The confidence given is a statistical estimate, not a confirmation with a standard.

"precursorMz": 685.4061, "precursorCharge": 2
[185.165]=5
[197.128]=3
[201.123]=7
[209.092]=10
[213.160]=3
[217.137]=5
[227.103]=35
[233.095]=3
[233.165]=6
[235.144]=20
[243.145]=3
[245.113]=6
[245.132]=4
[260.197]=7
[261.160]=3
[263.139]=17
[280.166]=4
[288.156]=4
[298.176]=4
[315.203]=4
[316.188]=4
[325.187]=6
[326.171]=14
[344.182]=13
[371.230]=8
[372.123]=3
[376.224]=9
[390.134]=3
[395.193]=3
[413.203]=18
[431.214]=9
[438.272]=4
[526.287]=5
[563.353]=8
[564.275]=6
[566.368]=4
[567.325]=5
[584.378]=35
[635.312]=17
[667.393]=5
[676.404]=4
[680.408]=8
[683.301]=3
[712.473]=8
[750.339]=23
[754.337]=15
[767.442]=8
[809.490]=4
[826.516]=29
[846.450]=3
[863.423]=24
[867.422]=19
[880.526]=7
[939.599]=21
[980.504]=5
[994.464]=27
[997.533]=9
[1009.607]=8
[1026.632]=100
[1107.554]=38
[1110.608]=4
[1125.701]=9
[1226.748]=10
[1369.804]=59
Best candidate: (ac)-TTVSINKPNLLK
How sure: 99%
Precursor mass error: -0.0 ppm | Explained intensity: 58% | Bonds covered: 9 of 11 | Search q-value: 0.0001 | Source protein: COMPASS component SWD2 (SWD2, P36104) | Position in protein: 2-13 | Taxon: Saccharomyces cerevisiae | Observed mass: 1368.798 Da
Explained peaks: [(260.20, "y2"), (584.38, "y5"), (712.47, "y6"), (826.52, "y7"), (939.60, "y8"), (1026.63, "y9"), (1125.70, "y10"), (563.35, "y10²⁺"), (1226.75, "y11"), (245.11, "b2"), (344.18, "b3"), (431.21, "b4"), (997.53, "b9"), (1110.61, "b10"), (809.49, "y7-NH3"), (1009.61, "y9-NH3"), (227.10, "b2-H2O"), (326.17, "b3-H2O"), (413.20, "b4-H2O"), (526.29, "b5-H2O"), (980.50, "b9-NH3"), (316.19, "a3"), (676.40, "p-H2O²⁺"), (1369.80, "p"), (201.12, "internal TV"), (243.15, "internal NK"), (288.16, "internal TVS"), (325.19, "internal PNL"), (438.27, "internal PNLL")]

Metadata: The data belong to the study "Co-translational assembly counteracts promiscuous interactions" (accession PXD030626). Sample from Saccharomyces cerevisiae. Sample details: material: affinity pull-down eluate. The enzyme used for digestion was trypsin. Recorded on Orbitrap Fusion Lumos. Fragment m/z values are singly charged equivalents where a charge could be assigned, and as recorded otherwise.